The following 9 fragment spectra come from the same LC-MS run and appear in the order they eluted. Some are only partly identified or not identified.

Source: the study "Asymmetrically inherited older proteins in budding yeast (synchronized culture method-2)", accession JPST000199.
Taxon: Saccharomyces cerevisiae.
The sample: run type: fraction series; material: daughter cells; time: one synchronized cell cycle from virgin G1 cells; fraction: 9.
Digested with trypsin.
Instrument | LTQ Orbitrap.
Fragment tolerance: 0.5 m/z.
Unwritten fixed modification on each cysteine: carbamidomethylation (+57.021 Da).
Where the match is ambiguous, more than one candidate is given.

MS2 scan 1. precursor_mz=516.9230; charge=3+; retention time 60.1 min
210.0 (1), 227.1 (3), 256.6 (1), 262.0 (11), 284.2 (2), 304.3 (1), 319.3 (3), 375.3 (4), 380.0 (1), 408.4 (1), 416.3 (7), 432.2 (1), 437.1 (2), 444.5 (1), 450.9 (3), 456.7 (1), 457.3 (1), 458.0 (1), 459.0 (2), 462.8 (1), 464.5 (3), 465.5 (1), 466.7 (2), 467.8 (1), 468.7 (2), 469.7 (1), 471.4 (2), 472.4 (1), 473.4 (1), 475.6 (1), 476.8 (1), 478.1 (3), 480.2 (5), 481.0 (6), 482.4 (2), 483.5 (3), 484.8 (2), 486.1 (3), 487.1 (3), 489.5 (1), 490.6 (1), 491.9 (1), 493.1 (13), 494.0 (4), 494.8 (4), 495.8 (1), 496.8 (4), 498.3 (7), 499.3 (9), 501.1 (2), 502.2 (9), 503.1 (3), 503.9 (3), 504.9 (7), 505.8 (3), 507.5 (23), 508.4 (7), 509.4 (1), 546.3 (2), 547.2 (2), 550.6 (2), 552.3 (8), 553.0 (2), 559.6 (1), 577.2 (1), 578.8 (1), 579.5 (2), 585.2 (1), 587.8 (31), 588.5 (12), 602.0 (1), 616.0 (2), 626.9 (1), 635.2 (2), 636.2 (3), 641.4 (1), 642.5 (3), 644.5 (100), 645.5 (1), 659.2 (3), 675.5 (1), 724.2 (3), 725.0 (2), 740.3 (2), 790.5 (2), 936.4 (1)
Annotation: y11++ at 587.8, y12++ +I at 644.5, b2 +TC at 262.0, b3 +I at 375.3, b9++ at 499.3
Interpretation: TCIALGHDENISGR(+6.02) (prob. 35%)

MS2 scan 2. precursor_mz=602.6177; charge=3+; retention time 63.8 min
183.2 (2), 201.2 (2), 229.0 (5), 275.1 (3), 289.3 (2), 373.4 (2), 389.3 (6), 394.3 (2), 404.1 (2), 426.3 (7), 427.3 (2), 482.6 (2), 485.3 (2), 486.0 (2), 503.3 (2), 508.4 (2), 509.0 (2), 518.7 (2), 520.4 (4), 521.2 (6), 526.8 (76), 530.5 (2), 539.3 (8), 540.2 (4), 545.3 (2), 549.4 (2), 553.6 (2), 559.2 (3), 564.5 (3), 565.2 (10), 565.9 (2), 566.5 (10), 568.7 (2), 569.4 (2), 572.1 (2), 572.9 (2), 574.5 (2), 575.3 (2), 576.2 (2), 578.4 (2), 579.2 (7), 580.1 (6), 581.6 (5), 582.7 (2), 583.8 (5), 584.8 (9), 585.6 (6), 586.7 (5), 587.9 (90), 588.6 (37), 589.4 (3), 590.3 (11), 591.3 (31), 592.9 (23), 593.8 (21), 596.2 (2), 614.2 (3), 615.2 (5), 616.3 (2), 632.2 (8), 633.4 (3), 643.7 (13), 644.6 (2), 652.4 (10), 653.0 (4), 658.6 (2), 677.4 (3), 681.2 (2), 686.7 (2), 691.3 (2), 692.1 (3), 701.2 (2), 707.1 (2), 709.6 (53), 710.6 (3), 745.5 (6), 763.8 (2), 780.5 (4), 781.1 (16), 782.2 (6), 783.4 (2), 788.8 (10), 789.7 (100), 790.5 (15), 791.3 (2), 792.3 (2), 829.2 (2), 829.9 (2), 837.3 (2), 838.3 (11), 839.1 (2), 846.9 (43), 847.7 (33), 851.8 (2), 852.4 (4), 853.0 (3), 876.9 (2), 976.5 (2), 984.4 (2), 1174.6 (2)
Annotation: y5 at 658.6, y6 +S at 745.5, y9++ +NSM at 539.3, y10 +P at 1174.6, y10++ at 587.9, y11++ +E at 652.4, y12++ +N at 709.6, y13++ +C at 789.7, y13+++ at 526.8, y14++ +D at 846.9, y14+++ at 565.2, b2 +ID at 229.0, b3 +C at 389.3, b4 +N at 503.3, b5 +E at 632.2, b5-H2O at 614.2, b5-NH3 at 615.2, a2 at 201.2, y11-H2O++ or y11-NH3++ at 643.7, y14-H2O++ or y14-NH3++ at 838.3, b5-NH3 iso1 at 616.3, b5 iso1 at 633.4
Interpretation: IDCNEPNSMSLIHNR(+6.02) (prob. 99%)
Mods: a heavy SILAC label on R15 | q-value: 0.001 | Order taken from the database: N7-M9, L11-R15

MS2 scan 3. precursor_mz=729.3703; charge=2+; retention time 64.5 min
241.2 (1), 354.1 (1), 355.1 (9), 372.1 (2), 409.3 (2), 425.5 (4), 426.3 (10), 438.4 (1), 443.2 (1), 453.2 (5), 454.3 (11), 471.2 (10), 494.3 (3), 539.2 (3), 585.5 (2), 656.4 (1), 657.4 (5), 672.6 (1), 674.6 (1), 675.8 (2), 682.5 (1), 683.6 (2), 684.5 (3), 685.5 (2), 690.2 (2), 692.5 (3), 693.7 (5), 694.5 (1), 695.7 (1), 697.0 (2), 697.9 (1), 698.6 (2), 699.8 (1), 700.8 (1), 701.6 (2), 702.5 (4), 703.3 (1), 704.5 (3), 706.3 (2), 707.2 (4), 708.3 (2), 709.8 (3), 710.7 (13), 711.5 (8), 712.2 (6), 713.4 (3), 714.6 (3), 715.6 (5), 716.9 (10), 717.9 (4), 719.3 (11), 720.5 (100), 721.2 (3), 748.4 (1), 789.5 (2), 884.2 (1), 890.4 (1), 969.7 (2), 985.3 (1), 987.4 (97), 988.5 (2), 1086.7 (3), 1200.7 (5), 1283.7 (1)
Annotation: y5 at 539.2, y6 +Y at 702.5, y7 +S at 789.5, y9 +PT at 987.4, y9++ at 494.3, y10 +V at 1086.7, y11 +N at 1200.7, b4 at 471.2, y6-H2O at 684.5, y9-H2O at 969.7, b3-NH3 at 355.1, b4-H2O at 453.2, b4-NH3 at 454.3, p-H2O++ at 720.5, y6 iso1 at 703.3, y9 iso1 at 988.5
Interpretation: QENVPTSYTSGLR(+6.02) (prob. 99%)
Mods: a heavy SILAC label on R13 | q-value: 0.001 | Order taken from the database: Q1-E2, P5-T6, T9-R13

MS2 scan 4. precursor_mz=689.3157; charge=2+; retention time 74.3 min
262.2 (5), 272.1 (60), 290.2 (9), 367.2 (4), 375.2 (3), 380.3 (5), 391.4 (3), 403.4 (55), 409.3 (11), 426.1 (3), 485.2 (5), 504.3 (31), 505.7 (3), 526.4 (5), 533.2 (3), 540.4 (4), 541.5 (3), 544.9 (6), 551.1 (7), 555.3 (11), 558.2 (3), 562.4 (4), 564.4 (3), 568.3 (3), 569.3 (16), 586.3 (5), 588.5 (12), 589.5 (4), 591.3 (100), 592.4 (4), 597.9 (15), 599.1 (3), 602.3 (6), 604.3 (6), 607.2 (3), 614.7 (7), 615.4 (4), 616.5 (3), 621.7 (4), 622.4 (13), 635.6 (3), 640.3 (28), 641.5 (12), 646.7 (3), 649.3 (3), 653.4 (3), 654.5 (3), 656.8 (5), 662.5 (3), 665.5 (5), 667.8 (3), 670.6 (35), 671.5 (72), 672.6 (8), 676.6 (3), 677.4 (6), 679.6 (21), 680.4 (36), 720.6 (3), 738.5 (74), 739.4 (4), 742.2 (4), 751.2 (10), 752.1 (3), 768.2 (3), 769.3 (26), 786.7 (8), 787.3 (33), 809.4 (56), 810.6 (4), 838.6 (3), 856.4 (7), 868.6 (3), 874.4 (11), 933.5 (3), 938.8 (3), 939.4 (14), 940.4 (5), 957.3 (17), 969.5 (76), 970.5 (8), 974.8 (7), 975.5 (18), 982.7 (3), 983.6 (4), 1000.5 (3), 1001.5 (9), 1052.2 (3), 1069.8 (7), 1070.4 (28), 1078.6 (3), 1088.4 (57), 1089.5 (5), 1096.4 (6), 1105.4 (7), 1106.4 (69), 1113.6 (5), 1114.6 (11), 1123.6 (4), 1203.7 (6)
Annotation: none made
Interpretation: unassigned

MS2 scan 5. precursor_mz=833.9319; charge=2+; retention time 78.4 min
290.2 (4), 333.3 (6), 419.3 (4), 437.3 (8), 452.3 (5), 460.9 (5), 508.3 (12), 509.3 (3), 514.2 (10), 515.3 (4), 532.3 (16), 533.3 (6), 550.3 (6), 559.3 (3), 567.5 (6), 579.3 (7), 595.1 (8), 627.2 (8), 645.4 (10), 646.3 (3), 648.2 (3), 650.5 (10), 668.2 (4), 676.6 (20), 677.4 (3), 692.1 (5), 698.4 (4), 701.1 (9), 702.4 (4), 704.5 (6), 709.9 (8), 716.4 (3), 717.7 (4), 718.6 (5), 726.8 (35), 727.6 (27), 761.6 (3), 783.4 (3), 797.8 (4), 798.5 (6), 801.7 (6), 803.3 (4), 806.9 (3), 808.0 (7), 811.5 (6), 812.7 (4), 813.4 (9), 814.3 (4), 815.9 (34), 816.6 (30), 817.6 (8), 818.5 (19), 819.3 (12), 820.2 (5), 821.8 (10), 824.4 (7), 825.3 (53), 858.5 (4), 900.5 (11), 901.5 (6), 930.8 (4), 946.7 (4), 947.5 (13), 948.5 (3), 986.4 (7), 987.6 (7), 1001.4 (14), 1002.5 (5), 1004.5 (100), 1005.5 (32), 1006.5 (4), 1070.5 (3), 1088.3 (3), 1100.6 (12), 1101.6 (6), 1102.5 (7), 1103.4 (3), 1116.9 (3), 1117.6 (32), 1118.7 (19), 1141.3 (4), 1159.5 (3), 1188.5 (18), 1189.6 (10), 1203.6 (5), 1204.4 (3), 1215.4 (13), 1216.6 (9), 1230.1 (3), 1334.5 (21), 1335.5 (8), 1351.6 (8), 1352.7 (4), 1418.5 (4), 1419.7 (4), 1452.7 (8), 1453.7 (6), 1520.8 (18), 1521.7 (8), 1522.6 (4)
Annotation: y3 +LWK(+6.02) at 452.3, y4 +D at 567.5, y5 +H at 704.5, y6 +N at 818.5, y7 +E at 947.5, y8 +G at 1004.5, y9 +I at 1117.6, y10 +A at 1188.5, y11 +Y at 1351.6, y11++ at 676.6, y12 +T at 1452.7, y12++ at 726.8, b10 at 1100.6, b11 +D at 1215.4, y11-NH3 at 1334.5, b5-H2O at 532.3, b6-H2O at 645.4, b7-H2O at 702.4, p-H2O++ at 825.3, b5-H2O iso1 at 533.3, b6-H2O iso1 at 646.3, y6 iso1 at 819.3, y7 iso1 at 948.5, y8 iso1 at 1005.5, b10 iso1 at 1101.6, y9 iso1 at 1118.7, y10 iso1 at 1189.6, y11-NH3 iso1 at 1335.5, y11 iso1 at 1352.7, y12 iso1 at 1453.7
Interpretation: TITYAIGENHDLWK(+6.02) (prob. 99%)
Mods: a heavy SILAC label on K14 | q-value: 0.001 | Order taken from the database: T1-I2, L12-K14

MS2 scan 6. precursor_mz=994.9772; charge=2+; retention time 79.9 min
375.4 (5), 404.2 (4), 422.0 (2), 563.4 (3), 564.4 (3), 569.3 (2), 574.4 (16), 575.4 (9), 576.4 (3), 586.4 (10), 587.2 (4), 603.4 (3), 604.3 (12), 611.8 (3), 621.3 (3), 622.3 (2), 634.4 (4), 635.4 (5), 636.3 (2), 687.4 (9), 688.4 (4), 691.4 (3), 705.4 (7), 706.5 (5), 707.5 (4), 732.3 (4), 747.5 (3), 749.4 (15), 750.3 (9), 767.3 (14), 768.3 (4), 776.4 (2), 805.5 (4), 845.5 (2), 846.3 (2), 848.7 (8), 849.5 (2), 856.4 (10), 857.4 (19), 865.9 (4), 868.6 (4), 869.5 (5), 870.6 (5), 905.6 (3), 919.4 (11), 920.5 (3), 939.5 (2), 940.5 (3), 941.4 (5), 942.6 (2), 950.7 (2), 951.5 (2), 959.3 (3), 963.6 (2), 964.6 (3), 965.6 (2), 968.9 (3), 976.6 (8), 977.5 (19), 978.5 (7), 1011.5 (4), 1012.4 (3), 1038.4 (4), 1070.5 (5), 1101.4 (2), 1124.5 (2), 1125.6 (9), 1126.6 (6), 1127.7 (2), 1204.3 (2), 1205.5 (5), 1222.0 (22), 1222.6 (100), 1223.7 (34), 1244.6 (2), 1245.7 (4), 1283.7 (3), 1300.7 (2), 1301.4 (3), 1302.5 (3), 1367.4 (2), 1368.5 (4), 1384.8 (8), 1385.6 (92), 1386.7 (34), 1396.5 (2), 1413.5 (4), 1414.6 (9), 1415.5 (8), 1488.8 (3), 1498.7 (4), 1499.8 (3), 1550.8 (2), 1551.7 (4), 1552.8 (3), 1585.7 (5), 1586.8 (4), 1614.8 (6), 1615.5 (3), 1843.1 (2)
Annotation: y10 at 1038.4, y11 +S at 1125.6, y12 +P at 1222.6, y13 +Y at 1385.6, y14 +I at 1498.7, y15 +S at 1585.7, y16++ +Q at 857.4, b3 +FQQ at 404.2, b5 +SI at 604.3, b6 +Y at 767.3, y12-NH3 at 1205.5, y13-NH3 at 1368.5, b5-H2O at 586.4, b6-H2O at 749.4, b7-H2O at 846.3, b6 iso1 at 768.3, y11 iso1 at 1126.6, y12 iso1 at 1223.7, y13 iso1 at 1386.7, y14 iso1 at 1499.8, y15 iso1 at 1586.8
Interpretation: FQQSIYPSLNNSGGDPMK(+6.02) (prob. 90%)
Mods: a heavy SILAC label on K18 | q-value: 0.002 | Order taken from the database: F1-Q2, L9-K18

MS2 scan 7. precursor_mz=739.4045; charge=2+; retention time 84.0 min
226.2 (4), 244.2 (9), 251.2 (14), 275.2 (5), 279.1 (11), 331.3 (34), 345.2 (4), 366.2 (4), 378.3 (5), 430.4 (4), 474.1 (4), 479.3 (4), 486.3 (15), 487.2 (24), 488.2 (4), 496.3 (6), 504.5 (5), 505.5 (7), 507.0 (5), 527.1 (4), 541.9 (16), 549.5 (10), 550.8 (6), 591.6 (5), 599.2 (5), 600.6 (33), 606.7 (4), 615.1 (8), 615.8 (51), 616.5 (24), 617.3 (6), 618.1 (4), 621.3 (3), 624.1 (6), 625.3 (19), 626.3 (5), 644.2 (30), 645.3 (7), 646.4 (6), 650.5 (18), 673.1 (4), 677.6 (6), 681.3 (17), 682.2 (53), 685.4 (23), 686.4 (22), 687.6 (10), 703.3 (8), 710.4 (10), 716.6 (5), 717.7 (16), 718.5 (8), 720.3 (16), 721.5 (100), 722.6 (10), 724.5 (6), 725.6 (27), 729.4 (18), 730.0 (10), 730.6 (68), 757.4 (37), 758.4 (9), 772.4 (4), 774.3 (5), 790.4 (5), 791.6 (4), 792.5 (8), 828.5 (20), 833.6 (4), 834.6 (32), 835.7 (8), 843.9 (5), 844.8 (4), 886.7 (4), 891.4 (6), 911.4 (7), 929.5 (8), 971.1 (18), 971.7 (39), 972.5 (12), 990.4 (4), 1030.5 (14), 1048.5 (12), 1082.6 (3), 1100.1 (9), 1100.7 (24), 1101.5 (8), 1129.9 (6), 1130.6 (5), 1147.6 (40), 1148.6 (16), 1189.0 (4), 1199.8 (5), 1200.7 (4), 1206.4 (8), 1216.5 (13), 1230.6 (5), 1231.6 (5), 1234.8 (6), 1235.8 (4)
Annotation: y5 at 549.5, y6 +T at 650.5, y7 +A at 721.5, y8 +I at 834.6, y9 +H at 971.7, y9++ at 486.3, y10 +E at 1100.7, y11 +V at 1199.8, y11++ at 600.6, y12++ +Y at 682.2, b2 +DY at 279.1, b3 +V at 378.3, b5 +EH at 644.2, b6 +I at 757.4, b7 +A at 828.5, b8 +T at 929.5, y10-H2O at 1082.6, b8-H2O at 911.4, a2 at 251.2, a4 at 479.3, a6 at 729.4, p-H2O++ at 730.6, b5 iso1 at 645.3, y7 iso1 at 722.6, b6 iso1 at 758.4, y8 iso1 at 835.7, y9 iso1 at 972.5, y10 iso1 at 1101.5
Interpretation: DYVEHIATLVSPK(+6.02) (prob. 99%)
Mods: a heavy SILAC label on K13 | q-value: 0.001 | Order taken from the database: L9-K13

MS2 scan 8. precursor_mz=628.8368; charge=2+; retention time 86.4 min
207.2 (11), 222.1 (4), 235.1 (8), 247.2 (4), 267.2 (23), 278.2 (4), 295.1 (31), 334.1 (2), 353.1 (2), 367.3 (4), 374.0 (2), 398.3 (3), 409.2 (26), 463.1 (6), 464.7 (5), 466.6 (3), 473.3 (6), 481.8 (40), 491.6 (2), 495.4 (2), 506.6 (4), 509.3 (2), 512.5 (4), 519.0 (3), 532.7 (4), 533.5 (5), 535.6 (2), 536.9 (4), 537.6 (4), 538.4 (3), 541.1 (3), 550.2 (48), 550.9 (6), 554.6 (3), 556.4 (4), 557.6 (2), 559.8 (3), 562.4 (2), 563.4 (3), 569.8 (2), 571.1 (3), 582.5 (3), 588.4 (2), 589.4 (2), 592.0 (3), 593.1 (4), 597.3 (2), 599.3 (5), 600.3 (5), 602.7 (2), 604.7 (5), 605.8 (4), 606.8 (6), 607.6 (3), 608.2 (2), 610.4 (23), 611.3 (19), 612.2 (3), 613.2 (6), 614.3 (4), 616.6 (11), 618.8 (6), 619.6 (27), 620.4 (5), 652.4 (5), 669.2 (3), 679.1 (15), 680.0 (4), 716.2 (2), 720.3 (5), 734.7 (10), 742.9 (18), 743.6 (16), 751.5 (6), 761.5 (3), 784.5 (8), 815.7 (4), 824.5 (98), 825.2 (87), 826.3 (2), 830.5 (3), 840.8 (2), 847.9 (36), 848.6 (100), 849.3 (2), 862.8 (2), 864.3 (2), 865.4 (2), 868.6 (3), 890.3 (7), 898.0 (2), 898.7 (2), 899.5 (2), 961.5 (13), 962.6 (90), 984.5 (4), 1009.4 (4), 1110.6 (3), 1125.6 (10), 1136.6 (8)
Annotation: y3 +LTK(+6.02) at 367.3, y6 +DAV at 652.4, y7 +V at 751.5, y8 +P at 848.6, y9 +N at 962.6, y9++ at 481.8, y10 +Y at 1125.6, b2 +MY at 295.1, b3 +N at 409.2, b6 +PVD at 720.3, b8 +AV at 890.3, y8-H2O at 830.5, a2 at 267.2, p-H2O++ at 619.6
Interpretation: MYNPVDAVLTK(+6.02) (prob. 99%)
Mods: a heavy SILAC label on K11 | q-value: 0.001 | Order taken from the database: A7-V8, L9-K11

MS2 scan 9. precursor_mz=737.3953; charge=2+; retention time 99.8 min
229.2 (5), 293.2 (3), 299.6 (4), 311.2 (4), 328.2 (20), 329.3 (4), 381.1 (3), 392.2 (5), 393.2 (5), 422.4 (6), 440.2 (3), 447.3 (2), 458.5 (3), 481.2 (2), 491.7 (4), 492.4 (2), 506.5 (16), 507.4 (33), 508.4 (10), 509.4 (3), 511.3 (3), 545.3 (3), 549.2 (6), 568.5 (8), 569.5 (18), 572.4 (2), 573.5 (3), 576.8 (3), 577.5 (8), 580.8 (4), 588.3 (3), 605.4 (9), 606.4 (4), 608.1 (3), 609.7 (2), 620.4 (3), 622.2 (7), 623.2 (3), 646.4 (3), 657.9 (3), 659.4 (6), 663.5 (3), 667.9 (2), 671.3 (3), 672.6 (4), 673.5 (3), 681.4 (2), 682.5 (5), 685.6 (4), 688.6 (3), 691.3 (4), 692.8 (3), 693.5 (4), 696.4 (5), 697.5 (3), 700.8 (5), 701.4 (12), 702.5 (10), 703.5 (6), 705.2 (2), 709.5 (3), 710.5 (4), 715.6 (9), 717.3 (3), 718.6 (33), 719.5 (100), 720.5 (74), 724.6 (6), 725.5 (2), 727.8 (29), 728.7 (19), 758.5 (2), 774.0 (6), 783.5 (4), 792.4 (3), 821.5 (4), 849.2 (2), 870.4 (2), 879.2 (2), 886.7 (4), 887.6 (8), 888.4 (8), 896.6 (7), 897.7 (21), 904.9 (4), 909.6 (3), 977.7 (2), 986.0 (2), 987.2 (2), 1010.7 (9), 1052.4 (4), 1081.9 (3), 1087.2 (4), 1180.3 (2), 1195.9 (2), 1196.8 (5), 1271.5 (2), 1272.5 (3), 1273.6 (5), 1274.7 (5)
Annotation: y3 +QLR(+6.02) at 422.4, y4 +F at 569.5, y5 +I at 682.5, y6 +T at 783.5, y7 +N at 897.7, y8 +I at 1010.7, y9 +A at 1081.9, y10 +D at 1196.8, b5 at 577.5, b6 +N at 691.3, b7 +T at 792.4, b4-NH3 at 447.3, b8-H2O at 887.6
Interpretation: YNDAINTIFQLR(+6.02) (prob. 99%)
Mods: a heavy SILAC label on R12 | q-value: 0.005 | Order taken from the database: Y1-N2, Q10-R12